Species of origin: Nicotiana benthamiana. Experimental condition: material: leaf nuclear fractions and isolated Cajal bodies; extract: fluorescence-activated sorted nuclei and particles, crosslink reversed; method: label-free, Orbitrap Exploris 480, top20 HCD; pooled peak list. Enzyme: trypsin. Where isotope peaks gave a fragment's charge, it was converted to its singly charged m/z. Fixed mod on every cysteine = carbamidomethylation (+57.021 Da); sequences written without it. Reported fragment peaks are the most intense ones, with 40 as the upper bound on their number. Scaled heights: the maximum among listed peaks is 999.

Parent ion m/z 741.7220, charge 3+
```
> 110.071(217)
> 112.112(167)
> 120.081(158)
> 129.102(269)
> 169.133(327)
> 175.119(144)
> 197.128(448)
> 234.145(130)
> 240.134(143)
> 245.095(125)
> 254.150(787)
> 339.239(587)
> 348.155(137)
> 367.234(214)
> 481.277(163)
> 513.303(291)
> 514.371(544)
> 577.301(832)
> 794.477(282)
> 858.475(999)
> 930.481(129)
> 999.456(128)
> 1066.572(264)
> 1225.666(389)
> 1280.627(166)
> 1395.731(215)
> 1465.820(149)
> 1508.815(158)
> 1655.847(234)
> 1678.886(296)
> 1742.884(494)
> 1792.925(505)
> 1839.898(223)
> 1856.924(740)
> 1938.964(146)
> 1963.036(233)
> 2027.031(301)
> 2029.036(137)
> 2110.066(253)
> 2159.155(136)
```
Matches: unidentified